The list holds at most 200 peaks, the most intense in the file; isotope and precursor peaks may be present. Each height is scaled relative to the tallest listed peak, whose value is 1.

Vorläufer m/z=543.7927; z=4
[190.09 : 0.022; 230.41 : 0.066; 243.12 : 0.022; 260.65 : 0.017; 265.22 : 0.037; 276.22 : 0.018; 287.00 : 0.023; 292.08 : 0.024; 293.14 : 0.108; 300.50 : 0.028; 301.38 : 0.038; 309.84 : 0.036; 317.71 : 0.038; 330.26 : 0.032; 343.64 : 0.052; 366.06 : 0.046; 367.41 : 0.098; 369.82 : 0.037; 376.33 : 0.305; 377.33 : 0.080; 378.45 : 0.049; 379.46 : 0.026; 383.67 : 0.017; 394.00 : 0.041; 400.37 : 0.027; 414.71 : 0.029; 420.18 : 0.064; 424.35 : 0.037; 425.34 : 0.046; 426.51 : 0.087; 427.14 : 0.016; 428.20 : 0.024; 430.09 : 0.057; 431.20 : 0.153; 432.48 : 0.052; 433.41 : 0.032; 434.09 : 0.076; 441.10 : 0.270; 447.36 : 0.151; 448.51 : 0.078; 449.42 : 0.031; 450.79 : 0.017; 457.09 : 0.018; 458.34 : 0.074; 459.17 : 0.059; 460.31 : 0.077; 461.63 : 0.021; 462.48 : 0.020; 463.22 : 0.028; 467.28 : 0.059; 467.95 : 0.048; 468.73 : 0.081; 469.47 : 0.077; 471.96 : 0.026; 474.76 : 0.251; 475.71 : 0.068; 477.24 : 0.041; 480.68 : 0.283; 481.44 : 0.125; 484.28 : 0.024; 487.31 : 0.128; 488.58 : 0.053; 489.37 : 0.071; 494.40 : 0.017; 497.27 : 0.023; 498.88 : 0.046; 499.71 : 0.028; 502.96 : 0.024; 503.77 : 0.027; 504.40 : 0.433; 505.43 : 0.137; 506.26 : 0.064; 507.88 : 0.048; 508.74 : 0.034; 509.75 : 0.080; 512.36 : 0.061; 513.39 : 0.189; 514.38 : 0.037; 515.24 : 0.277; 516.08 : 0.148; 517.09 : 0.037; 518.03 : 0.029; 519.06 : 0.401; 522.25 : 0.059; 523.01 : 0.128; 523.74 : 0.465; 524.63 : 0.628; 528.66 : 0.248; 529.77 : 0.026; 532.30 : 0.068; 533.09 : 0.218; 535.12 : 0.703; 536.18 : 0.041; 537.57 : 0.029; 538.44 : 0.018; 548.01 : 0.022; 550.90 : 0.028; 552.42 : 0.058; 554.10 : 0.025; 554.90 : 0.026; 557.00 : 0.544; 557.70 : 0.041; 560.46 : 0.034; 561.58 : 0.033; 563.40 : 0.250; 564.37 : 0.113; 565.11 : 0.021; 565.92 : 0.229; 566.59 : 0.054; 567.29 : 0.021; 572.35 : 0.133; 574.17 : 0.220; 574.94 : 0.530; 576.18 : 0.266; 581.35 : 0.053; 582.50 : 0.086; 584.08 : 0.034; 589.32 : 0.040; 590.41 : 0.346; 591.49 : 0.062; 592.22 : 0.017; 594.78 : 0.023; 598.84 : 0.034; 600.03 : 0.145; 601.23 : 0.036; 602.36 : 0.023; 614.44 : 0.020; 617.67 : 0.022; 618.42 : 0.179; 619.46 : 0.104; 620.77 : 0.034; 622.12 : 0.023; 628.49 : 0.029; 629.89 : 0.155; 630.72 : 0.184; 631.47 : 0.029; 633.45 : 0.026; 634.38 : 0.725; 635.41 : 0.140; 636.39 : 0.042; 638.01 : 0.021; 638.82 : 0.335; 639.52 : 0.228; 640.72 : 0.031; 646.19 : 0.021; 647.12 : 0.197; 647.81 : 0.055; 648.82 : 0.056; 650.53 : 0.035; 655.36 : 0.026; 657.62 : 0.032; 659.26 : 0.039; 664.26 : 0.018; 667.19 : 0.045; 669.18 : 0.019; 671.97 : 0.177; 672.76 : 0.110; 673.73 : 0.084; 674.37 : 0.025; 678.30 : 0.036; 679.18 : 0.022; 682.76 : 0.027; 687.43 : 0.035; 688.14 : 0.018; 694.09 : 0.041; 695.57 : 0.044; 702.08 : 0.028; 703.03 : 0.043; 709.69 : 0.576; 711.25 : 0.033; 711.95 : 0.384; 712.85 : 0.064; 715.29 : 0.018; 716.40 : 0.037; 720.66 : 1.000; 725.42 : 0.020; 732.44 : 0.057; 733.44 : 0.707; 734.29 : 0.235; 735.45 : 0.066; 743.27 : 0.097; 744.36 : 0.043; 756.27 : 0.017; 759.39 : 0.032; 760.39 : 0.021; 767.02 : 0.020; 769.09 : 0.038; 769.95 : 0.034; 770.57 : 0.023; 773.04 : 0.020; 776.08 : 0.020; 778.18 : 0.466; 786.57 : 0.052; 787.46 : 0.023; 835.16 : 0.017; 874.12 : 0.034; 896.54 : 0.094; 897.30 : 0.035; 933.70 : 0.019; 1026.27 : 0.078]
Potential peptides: unknown

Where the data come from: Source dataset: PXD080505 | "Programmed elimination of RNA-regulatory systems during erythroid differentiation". Species in the dataset: Homo sapiens and Mus musculus. Sample details: material: sorted blood reticulocytes; method: TMT multiplexed, SPS-MS3 with FAIMS; fraction: BPRP fraction 10. Protein cleavage by trypsin. Precursor fragmentation: CID. Fragment m/z values are accurate only to about 0.5.